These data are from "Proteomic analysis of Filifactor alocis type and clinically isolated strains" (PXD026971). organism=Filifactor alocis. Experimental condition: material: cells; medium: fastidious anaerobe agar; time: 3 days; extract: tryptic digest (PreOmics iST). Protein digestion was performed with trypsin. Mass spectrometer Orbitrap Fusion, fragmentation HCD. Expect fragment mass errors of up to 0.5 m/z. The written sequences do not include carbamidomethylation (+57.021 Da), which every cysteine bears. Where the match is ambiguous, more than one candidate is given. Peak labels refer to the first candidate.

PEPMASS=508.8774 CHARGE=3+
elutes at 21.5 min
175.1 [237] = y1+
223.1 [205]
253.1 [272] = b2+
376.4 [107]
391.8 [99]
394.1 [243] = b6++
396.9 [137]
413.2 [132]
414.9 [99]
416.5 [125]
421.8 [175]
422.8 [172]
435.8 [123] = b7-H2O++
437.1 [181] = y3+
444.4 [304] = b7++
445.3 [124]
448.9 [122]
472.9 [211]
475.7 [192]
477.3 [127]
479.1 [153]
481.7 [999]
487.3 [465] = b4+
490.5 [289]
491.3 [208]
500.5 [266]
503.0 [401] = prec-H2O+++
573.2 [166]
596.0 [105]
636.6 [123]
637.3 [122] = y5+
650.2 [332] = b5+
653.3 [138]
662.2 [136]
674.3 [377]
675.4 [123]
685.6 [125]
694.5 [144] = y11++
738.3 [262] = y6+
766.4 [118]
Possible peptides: {"HDYAYHTEAM[+15.9949]DR": "near certain"}
Modified residues: oxidation on M10 | Chemical formula: C64H89N19O23S | Precursor mass error: +0.3 ppm | Protein: Iron-only hydrogenase maturation rSAM protein HydG (hydG, D6GSQ0) | Location: 220-231 | Protein's organism: Filifactor alocis | Observed mass: 1523.610 Da